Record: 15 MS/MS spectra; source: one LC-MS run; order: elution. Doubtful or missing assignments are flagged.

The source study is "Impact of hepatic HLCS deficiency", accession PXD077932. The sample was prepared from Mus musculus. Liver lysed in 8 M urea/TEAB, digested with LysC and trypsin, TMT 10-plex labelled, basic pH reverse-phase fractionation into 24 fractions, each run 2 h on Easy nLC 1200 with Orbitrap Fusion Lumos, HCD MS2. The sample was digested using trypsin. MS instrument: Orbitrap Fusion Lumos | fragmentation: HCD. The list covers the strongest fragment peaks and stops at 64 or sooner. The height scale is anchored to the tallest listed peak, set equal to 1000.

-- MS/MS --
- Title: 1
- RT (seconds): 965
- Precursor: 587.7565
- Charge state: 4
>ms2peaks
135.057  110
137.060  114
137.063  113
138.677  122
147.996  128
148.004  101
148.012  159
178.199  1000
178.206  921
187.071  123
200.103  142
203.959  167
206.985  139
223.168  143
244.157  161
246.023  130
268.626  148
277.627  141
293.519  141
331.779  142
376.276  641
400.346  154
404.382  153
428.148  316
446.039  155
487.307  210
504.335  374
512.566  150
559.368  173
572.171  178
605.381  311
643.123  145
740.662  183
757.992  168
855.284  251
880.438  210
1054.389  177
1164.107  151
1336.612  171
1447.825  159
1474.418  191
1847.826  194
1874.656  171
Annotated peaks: 376.28 [y1]; 504.34 [y2]; 605.38 [y3]; 880.44 [y5]; 572.17 [b5]; 855.28 [b8]; 428.15 [b8 2+]; 1054.39 [b10]; 487.31 [y2-NH3]; 244.16 [y2-NH3 2+]
ID: C(+57.02)GGHC(+57.02)PGEAQQSQAC(+57.02)DTQK(+229.16) (prob. 90%)
Molecular formula: C88[13C]4H147N30[15N]O35S3 | Source protein: Properdin (Cfp, P11680) | Species: Mus musculus | Measured neutral mass: 2346.997 Da

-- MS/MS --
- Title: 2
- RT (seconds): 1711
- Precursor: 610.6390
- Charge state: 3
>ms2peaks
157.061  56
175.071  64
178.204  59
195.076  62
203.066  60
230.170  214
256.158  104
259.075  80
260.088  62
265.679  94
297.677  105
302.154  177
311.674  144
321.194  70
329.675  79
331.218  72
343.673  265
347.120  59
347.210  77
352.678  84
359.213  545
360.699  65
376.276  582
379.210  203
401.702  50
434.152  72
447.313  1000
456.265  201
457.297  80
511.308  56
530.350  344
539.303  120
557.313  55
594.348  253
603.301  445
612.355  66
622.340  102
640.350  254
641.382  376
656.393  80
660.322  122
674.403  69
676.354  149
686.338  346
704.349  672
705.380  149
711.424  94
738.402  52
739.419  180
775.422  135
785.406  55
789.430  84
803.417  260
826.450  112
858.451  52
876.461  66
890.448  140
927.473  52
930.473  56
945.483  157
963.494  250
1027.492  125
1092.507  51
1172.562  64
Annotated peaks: 376.28 [y1]; 447.31 [y2]; 738.40 [y4]; 1027.49 [y7]; 359.21 [b1]; 456.27 [b2]; 603.30 [b3]; 704.35 [b4]; 803.42 [b5]; 890.45 [b6]; 1092.51 [b8]; 539.30 [b3-CH4SO]; 640.35 [b4-CH4SO]; 686.34 [b4-H2O]; 739.42 [b5-CH4SO]; 785.41 [b5-H2O]; 826.45 [b6-CH4SO]; 331.22 [a1]; 676.35 [a4]; 775.42 [a5]; 157.06 [internal SS-H2O]; 175.07 [internal SS]; 203.07 [internal SD]; 230.17 [intact tag]
ID: (+229.16)-EPM(+15.99)TVSSDQM(+31.99)AK(+229.16) (prob. 85%)
Molecular formula: C69[13C]8H130N16[15N]2O28S2 | Source protein: Carbonic anhydrase 3 (Ca3, P16015) | Species: Mus musculus | Measured neutral mass: 1828.895 Da

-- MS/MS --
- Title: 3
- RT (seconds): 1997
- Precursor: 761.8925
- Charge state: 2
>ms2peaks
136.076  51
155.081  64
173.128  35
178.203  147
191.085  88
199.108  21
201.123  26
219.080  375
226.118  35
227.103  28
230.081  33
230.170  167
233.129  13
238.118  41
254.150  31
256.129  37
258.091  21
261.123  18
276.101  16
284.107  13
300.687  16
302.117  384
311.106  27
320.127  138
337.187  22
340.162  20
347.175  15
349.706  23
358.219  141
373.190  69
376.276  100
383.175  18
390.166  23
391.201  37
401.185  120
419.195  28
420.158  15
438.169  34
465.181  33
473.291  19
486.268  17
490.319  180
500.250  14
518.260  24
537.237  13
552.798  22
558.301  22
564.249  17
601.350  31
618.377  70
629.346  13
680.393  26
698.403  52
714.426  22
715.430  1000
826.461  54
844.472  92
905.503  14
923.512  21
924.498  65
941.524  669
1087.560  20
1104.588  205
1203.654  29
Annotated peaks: 376.28 [y1]; 490.32 [y2]; 618.38 [y3]; 715.43 [y4]; 844.47 [y5]; 941.52 [y6]; 1104.59 [y7]; 552.80 [y7 2+]; 1203.65 [y8]; 219.08 [b2]; 320.13 [b3]; 419.20 [b4]; 473.29 [y2-NH3]; 601.35 [y3-NH3]; 698.40 [y4-NH3]; 826.46 [y5-H2O]; 923.51 [y6-H2O]; 924.50 [y6-NH3]; 1087.56 [y7-NH3]; 155.08 [b2-CH4SO]; 256.13 [b3-CH4SO]; 302.12 [b3-H2O]; 401.19 [b4-H2O]; 518.26 [b5-CH4SO]; 564.25 [b5-H2O]; 191.09 [a2]; 391.20 [a4]; 173.13 [internal TV-CO]; 199.11 [internal PE-CO]; 201.12 [internal TV]; 226.12 [internal PQ]; 227.10 [internal PE]; 233.13 [internal YP-CO]; 261.12 [internal YP]; 340.16 [internal PQN]; 390.17 [internal YPE]; 136.08 [Y immonium]; 230.17 [intact tag]
ID: M(+15.99)ATVYPEPQNK(+229.16) (prob. 99%)
Molecular formula: C64[13C]4H108N15[15N]O21S | Source protein: NADP-dependent malic enzyme (Me1, P06801) | Species: Mus musculus | Measured neutral mass: 1521.770 Da

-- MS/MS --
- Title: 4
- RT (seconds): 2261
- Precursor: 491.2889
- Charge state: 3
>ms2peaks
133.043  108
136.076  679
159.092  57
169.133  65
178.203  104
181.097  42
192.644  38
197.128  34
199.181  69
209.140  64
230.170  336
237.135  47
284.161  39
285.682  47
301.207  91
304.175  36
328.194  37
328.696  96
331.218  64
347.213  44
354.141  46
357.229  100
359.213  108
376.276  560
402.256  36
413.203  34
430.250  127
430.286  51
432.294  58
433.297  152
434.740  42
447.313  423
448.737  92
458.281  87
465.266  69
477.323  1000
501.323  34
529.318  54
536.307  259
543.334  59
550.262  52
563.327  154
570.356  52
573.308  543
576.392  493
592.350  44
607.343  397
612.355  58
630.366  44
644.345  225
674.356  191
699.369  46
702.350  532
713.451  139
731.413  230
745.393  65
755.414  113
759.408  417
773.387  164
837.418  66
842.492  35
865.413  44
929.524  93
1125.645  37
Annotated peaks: -
ID: no confident match
Measured neutral mass: 1470.845 Da

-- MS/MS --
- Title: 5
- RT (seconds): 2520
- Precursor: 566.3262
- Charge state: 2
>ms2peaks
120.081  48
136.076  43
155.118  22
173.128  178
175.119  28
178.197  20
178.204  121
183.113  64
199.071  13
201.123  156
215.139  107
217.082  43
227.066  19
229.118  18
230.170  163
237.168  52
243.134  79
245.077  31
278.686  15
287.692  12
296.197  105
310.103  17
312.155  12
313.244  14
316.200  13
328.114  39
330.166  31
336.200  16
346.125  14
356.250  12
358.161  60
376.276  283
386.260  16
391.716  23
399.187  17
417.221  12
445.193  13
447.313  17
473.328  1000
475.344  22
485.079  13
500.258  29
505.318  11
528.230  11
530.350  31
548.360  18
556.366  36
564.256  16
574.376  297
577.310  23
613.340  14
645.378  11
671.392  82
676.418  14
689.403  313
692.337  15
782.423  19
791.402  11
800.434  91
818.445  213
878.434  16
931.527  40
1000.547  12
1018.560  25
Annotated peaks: 376.28 [y1]; 473.33 [y2]; 574.38 [y3]; 689.40 [y4]; 818.45 [y5]; 931.53 [y6]; 1018.56 [y7]; 201.12 [b2]; 556.37 [y3-H2O]; 671.39 [y4-H2O]; 336.20 [y4-H2O 2+]; 800.43 [y5-H2O]; 1000.55 [y7-H2O]; 183.11 [b2-H2O]; 296.20 [b3-H2O]; 173.13 [a2]; 199.07 [internal DT-H2O]; 215.14 [internal LE-CO]; 217.08 [internal DT]; 227.07 [internal ED-H2O]; 243.13 [internal LE]; 245.08 [internal ED]; 312.16 [internal SLE-H2O]; 328.11 [internal EDT-H2O]; 330.17 [internal SLE]; 346.13 [internal EDT]; 358.16 [internal LED]; 445.19 [internal SLED]; 230.17 [intact tag]
ID: LSLEDTPK(+229.16) (prob. 99%)
Molecular formula: C47[13C]4H87N10[15N]O17 | Source protein: Apolipoprotein B-100 (Apob, E9Q414) | Species: Mus musculus | Measured neutral mass: 1130.638 Da

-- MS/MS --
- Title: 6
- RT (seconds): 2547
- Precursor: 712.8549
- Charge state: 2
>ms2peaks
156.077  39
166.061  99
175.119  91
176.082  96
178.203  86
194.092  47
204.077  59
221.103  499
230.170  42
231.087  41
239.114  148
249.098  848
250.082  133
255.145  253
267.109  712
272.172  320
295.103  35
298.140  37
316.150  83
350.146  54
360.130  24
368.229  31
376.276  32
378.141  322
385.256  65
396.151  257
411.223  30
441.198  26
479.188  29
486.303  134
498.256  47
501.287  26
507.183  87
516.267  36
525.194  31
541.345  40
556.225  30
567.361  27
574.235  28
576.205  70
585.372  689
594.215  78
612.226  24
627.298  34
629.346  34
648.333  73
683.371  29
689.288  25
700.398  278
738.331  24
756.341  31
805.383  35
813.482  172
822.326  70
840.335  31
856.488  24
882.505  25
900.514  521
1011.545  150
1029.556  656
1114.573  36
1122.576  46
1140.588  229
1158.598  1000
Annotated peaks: 175.12 [y1]; 272.17 [y2]; 385.26 [y3]; 486.30 [y4]; 585.37 [y5]; 700.40 [y6]; 813.48 [y7]; 900.51 [y8]; 1029.56 [y9]; 1158.60 [y10]; 648.33 [y11 2+]; 267.11 [b2]; 396.15 [b3]; 525.19 [b4]; 612.23 [b5]; 840.34 [b7]; 255.15 [y2-NH3]; 368.23 [y3-NH3]; 567.36 [y5-H2O]; 683.37 [y6-NH3]; 882.51 [y8-H2O]; 1011.55 [y9-H2O]; 1140.59 [y10-H2O]; 249.10 [b2-H2O]; 378.14 [b3-H2O]; 507.18 [b4-H2O]; 594.22 [b5-H2O]; 822.33 [b7-H2O]; 239.11 [a2]; 298.14 [internal SLD-H2O]; 316.15 [internal SLD]
ID: EHEESLDVTIPR (prob. 99%)
Molecular formula: C60H97N17O23 | Measured neutral mass: 1423.695 Da

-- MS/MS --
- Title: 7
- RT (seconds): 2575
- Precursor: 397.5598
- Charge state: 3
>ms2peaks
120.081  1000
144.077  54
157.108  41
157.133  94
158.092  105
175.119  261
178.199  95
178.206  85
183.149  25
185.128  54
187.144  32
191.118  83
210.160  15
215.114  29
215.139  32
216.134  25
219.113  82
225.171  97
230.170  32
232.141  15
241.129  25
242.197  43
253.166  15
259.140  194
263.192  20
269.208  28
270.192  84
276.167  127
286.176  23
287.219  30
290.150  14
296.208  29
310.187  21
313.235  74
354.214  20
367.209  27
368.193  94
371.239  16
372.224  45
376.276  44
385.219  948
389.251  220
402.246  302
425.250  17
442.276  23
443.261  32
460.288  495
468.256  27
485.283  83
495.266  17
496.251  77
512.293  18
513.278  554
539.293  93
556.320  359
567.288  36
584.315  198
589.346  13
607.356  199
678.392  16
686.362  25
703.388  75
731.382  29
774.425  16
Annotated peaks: 175.12 [y1]; 276.17 [y2]; 389.25 [y3]; 460.29 [y4]; 607.36 [y5]; 678.39 [y6]; 270.19 [b2]; 385.22 [b3]; 513.28 [b4]; 584.32 [b5]; 731.38 [b6]; 157.11 [y1-H2O]; 158.09 [y1-NH3]; 259.14 [y2-NH3]; 371.24 [y3-H2O]; 372.22 [y3-NH3]; 442.28 [y4-H2O]; 443.26 [y4-NH3]; 589.35 [y5-H2O]; 253.17 [b2-NH3]; 367.21 [b3-H2O]; 368.19 [b3-NH3]; 495.27 [b4-H2O]; 496.25 [b4-NH3]; 567.29 [b5-NH3]; 242.20 [a2]; 485.28 [a4]; 556.32 [a5]; 703.39 [a6]; 157.13 [internal AL-CO]; 185.13 [internal AL]; 187.14 [internal LT-CO]; 191.12 [internal AF-CO]; 215.14 [internal LT]; 219.11 [internal AF]; 286.18 [internal ALT]; 290.15 [internal AFA]; 120.08 [F immonium]
ID: RIDQAFALTR (prob. 99%)
Molecular formula: C52H87N17O15 | Source protein: Cysteine sulfinic acid decarboxylase (Csad, Q9DBE0) | Species: Mus musculus | Measured neutral mass: 1189.658 Da

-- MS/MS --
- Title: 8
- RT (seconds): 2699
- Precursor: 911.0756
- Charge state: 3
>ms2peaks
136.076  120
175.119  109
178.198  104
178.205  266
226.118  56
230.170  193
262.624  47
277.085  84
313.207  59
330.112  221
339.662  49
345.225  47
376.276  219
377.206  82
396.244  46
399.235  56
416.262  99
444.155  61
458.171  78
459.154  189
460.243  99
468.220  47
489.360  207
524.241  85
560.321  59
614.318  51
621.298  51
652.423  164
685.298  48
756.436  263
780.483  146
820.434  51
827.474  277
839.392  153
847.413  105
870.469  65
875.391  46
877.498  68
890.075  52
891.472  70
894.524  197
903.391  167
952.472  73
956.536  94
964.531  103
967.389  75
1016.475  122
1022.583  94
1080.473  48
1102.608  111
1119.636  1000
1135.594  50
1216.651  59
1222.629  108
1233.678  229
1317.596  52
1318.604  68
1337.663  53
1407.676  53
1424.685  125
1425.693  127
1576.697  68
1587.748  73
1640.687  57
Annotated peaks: 175.12 [y1]; 345.23 [y3]; 820.43 [y7]; 891.47 [y8]; 524.24 [b2]; 621.30 [b3]; 967.39 [b6]; 1080.47 [b7]; 756.44 [y7-CH4SO]; 827.47 [y8-CH4SO]; 964.53 [y9-CH4SO]; 1135.59 [y11-CH4SO]; 1222.63 [y12-CH4SO]; 1337.66 [y13-CH4SO]; 1424.69 [y14-CH4SO]; 1587.75 [y15-CH4SO]; 136.08 [Y immonium]; 230.17 [intact tag]; 1425.69 [y14-CH4SO iso1]
ID: (+229.16)-M(+31.99)MPGC(+57.02)EIYSDSGNHASM(+15.99)IQGIR (prob. 25%); alternatively (+229.16)-MM(+31.99)PGC(+57.02)EIYSDSGNHASM(+15.99)IQGIR (prob. 10%)
Measured neutral mass: 2730.205 Da

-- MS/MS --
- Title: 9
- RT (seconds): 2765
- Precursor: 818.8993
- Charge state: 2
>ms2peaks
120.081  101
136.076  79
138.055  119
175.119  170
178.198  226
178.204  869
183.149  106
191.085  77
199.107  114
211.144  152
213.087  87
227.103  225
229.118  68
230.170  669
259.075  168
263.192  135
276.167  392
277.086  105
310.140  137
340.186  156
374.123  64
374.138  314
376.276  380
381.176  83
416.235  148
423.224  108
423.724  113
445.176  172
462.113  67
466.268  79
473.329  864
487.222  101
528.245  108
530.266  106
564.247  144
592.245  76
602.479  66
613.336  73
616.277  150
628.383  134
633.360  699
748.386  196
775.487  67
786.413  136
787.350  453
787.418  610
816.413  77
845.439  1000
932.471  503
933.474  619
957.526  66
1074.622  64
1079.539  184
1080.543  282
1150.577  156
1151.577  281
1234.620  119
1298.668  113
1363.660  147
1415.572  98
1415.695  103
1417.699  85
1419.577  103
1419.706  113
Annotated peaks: 376.28 [y1]; 473.33 [y2]; 633.36 [y3]; 748.39 [y4]; 845.44 [y5]; 932.47 [y6]; 1079.54 [y7]; 1150.58 [y8]; 211.14 [b2]; 340.19 [b3]; 487.22 [b4]; 423.22 [b4-CH4SO]; 183.15 [a2]; 374.14 [internal PEM(+15.99)]; 445.18 [internal PEM(+15.99)A]; 592.25 [internal PEM(+15.99)AF]; 120.08 [F immonium]; 230.17 [intact tag]
ID: LPEM(+15.99)AFSPDC(+57.02)PK(+229.16) (prob. 99%)
Molecular formula: C69[13C]4H114N15[15N]O22S2 | Source protein: Ubiquitin-like modifier-activating enzyme ATG7 (Atg7, Q9D906) | Species: Mus musculus | Measured neutral mass: 1635.784 Da

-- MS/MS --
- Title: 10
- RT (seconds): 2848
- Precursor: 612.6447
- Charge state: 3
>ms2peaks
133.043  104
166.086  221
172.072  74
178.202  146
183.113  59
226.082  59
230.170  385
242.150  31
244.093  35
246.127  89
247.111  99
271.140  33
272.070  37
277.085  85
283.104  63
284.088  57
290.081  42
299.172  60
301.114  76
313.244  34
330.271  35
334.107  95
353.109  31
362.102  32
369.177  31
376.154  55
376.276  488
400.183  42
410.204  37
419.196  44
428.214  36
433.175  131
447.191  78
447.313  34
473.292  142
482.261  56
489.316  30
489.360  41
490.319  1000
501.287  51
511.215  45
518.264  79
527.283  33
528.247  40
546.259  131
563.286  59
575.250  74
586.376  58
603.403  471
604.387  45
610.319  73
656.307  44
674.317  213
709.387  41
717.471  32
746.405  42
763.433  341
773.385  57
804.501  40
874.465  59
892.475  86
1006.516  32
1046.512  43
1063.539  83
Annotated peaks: 376.28 [y1]; 490.32 [y2]; 603.40 [y3]; 763.43 [y4]; 892.48 [y5]; 1006.52 [y6]; 1063.54 [y7]; 247.11 [b2]; 376.15 [b3]; 433.18 [b4]; 546.26 [b5]; 674.32 [b6]; 773.39 [b7]; 473.29 [y2-NH3]; 586.38 [y3-NH3]; 746.41 [y4-NH3]; 874.47 [y5-H2O]; 1046.51 [y7-NH3]; 183.11 [b2-CH4SO]; 369.18 [b4-CH4SO]; 482.26 [b5-CH4SO]; 528.25 [b5-H2O]; 610.32 [b6-CH4SO]; 656.31 [b6-H2O]; 709.39 [b7-CH4SO]; 518.26 [a5]; 172.07 [internal GN]; 226.08 [internal NE-H2O]; 242.15 [internal LQ]; 244.09 [internal NE]; 271.14 [internal VGN]; 272.07 [internal EC(+57.02)-H2O]; 277.09 [internal M(+15.99)E]; 283.10 [internal GNE-H2O]; 290.08 [internal EC(+57.02)]; 299.17 [internal GLQ]; 301.11 [internal GNE]; 334.11 [internal M(+15.99)EG]; 400.18 [internal VGNE]; 428.21 [internal EGLQ]; 447.19 [internal M(+15.99)EGL]; 133.04 [C(cam) immonium]; 230.17 [intact tag]
ID: VM(+15.99)EGLQVGNEC(+57.02)LNK(+229.16) (prob. 99%)
Molecular formula: C73[13C]4H131N20[15N]O26S2 | Source protein: Charged multivesicular body protein 6 (Chmp6, P0C0A3) | Species: Mus musculus | Measured neutral mass: 1834.912 Da

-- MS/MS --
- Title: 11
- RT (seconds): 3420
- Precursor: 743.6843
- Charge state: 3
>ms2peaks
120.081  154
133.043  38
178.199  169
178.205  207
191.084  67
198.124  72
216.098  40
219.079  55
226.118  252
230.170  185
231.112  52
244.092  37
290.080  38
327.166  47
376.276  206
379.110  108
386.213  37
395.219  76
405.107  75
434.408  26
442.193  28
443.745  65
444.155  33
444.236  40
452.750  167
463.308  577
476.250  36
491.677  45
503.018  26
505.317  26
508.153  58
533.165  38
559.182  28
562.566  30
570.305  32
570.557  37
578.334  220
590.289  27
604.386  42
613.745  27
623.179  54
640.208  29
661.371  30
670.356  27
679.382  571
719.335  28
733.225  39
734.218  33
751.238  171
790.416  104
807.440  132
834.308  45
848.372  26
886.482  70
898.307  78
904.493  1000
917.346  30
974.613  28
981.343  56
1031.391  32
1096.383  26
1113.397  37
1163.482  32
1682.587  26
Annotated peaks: 376.28 [y1]; 463.31 [y2]; 578.33 [y3]; 679.38 [y4]; 807.44 [y5]; 904.49 [y6]; 452.75 [y6 2+]; 219.08 [b2]; 379.11 [b3]; 508.15 [b4]; 623.18 [b5]; 751.24 [b6]; 898.31 [b7]; 1113.40 [b9]; 661.37 [y4-H2O]; 790.42 [y5-NH3]; 395.22 [y5-H2O 2+]; 886.48 [y6-H2O]; 443.75 [y6-H2O 2+]; 444.24 [y6-NH3 2+]; 444.16 [b4-CH4SO]; 559.18 [b5-CH4SO]; 733.23 [b6-H2O]; 734.22 [b6-NH3]; 834.31 [b7-CH4SO]; 981.34 [b8-H2O]; 191.08 [a2]; 198.12 [internal PQ-CO]; 216.10 [internal TN]; 226.12 [internal PQ]; 244.09 [internal DQ]; 290.08 [internal C(+57.02)E]; 327.17 [internal PQT]; 405.11 [internal C(+57.02)ED]; 442.19 [internal PQTD]; 476.25 [internal FTNL]; 533.17 [internal C(+57.02)EDQ]; 120.08 [F immonium]; 133.04 [C(cam) immonium]; 230.17 [intact tag]
ID: M(+15.99)AC(+57.02)EDQFTNLVPQTDSK(+229.16) (prob. 99%)
Molecular formula: C90[13C]4H150N23[15N]O34S2 | Source protein: Aldehyde oxidase 3 (Aox3, G3X982) | Species: Mus musculus | Measured neutral mass: 2228.031 Da

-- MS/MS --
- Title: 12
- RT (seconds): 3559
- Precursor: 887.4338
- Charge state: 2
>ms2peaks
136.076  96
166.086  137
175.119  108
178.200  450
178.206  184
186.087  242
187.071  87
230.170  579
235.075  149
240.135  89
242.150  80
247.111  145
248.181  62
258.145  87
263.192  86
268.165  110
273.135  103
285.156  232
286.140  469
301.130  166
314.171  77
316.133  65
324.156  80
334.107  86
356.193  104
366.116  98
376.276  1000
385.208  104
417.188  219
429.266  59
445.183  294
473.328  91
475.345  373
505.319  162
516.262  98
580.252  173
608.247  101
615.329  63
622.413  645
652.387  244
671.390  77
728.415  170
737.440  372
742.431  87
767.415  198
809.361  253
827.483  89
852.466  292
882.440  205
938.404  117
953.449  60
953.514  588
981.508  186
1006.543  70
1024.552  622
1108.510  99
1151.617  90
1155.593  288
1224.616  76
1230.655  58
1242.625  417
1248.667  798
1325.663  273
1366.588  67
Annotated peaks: 376.28 [y1]; 475.35 [y2]; 622.41 [y3]; 737.44 [y4]; 852.47 [y5]; 953.51 [y6]; 1024.55 [y7]; 1155.59 [y8]; 1242.63 [y9]; 187.07 [b2]; 286.14 [b3]; 385.21 [b4]; 1006.54 [y7-H2O]; 1224.62 [y9-H2O]; 1325.66 [y10-CH4SO]; 258.15 [a3]; 235.08 [internal M(+15.99)S]; 247.11 [internal VM(+15.99)]; 314.17 [internal DVV]; 366.12 [internal M(+15.99)SM]; 230.17 [intact tag]
ID: ADVVM(+15.99)SMATDDFVK(+229.16) (prob. 99%)
Molecular formula: C73[13C]4H125N16[15N]O26S2 | Source protein: Hydroxysteroid dehydrogenase-like protein 2 (Hsdl2, Q2TPA8) | Species: Mus musculus | Measured neutral mass: 1772.853 Da

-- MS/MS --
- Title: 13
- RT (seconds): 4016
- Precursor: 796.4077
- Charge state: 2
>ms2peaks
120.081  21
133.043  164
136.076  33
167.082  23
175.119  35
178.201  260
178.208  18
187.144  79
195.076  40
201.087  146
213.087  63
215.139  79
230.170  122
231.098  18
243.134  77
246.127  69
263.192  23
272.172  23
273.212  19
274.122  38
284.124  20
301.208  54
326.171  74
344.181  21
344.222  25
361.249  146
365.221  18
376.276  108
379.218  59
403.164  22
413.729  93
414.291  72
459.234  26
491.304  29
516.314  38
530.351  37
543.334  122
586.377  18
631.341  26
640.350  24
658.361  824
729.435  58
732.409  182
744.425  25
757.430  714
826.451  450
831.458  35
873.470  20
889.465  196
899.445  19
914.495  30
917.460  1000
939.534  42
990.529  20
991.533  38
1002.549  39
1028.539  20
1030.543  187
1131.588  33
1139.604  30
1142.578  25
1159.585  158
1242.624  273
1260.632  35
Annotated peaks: 301.21 [b1]; 414.29 [b2]; 543.33 [b3]; 658.36 [b4]; 757.43 [b5]; 917.46 [b6]; 1030.54 [b7]; 1159.59 [b8]; 1260.63 [b9]; 201.09 [y2-H2O]; 640.35 [b4-H2O]; 899.45 [b6-H2O]; 1242.62 [b9-H2O]; 273.21 [a1]; 729.44 [a5]; 889.47 [a6]; 1002.55 [a7]; 1131.59 [a8]; 187.14 [internal TI-CO]; 213.09 [internal ET-H2O]; 215.14 [internal TI]; 231.10 [internal ET]; 243.13 [internal LE]; 246.13 [internal C(+57.02)I-CO]; 274.12 [internal C(+57.02)I]; 326.17 [internal IET-H2O]; 344.18 [internal IET]; 403.16 [internal C(+57.02)IE]; 133.04 [C(cam) immonium]; 230.17 [intact tag]
ID: (+229.16)-ALEDVC(+57.02)IETIEA (prob. 99%)
Molecular formula: C65[13C]4H115N14[15N]O25S | Source protein: Isocitrate dehydrogenase [NADP] cytoplasmic (Idh1, O88844) | Species: Mus musculus | Measured neutral mass: 1590.801 Da | Termini: one end was not made by the enzyme

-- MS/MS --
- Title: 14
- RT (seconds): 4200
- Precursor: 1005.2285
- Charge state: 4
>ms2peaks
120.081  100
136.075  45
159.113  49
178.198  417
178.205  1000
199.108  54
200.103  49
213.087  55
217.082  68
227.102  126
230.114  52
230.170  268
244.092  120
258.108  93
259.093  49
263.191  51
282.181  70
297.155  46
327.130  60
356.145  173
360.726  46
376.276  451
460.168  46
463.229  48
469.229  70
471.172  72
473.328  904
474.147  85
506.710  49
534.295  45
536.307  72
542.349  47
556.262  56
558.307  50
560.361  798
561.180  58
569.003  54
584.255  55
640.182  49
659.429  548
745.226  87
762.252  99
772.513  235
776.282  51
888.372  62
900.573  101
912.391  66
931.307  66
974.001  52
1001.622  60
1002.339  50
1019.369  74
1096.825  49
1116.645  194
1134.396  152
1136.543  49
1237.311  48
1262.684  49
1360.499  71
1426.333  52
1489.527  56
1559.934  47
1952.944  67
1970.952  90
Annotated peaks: 376.28 [y1]; 473.33 [y2]; 560.36 [y3]; 659.43 [y4]; 772.51 [y5]; 900.57 [y6]; 1001.62 [y7]; 1116.65 [y8]; 244.09 [b2]; 474.15 [b4]; 561.18 [b5]; 762.25 [b7]; 1019.37 [b9]; 1134.40 [b10]; 1360.50 [b12]; 1489.53 [b13]; 542.35 [y3-H2O]; 745.23 [b7-NH3]; 931.31 [b8-NH3]; 1002.34 [b9-NH3]; 199.11 [internal PE-CO]; 200.10 [internal AQ]; 213.09 [internal DP]; 217.08 [internal TD]; 227.10 [internal PE]; 230.11 [internal QT]; 258.11 [internal AEG]; 259.09 [internal EE]; 356.15 [internal PEE]; 469.23 [internal PEEL]; 471.17 [internal DPEE]; 556.26 [internal PEELS]; 230.17 [intact tag]
ID: NEDDSNSWADPEELSVAQTDGSAEGALLDTQLVSPK(+229.16) (prob. 90%)
Molecular formula: C166[13C]4H266N43[15N]O68 | Source protein: Melanoma inhibitory activity protein 2 (Mia2, Q91ZV0) | Species: Mus musculus | Measured neutral mass: 4016.885 Da

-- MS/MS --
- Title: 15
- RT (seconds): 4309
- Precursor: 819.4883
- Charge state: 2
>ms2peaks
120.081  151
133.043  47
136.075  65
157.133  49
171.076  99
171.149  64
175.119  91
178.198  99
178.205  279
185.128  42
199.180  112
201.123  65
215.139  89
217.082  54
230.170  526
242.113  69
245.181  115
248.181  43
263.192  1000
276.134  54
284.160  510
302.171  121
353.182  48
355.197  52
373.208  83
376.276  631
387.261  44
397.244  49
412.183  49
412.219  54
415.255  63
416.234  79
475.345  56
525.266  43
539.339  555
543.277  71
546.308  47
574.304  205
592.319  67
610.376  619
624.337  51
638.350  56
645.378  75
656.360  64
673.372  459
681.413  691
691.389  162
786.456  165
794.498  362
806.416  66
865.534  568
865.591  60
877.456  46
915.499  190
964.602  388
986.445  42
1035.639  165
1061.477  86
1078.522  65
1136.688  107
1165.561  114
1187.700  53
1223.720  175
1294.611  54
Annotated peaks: 376.28 [y1]; 539.34 [y2]; 610.38 [y3]; 681.41 [y4]; 794.50 [y5]; 865.53 [y6]; 964.60 [y7]; 1035.64 [y8]; 1136.69 [y9]; 1223.72 [y10]; 302.17 [b3]; 415.26 [b4]; 171.08 [b2-H2O]; 284.16 [b3-H2O]; 397.24 [b4-H2O]; 656.36 [b7-H2O]; 387.26 [a4]; 157.13 [internal AL-CO]; 185.13 [internal AL]; 201.12 [internal IS]; 215.14 [internal TL]; 373.21 [internal ISTA]; 136.08 [Y immonium]; 230.17 [intact tag]
ID: STLISTAVALAAYK(+229.16) (prob. 99%)
Molecular formula: C72[13C]4H129N16[15N]O22 | Source protein: Xanthine dehydrogenase/oxidase (Xdh, Q00519) | Species: Mus musculus | Measured neutral mass: 1636.962 Da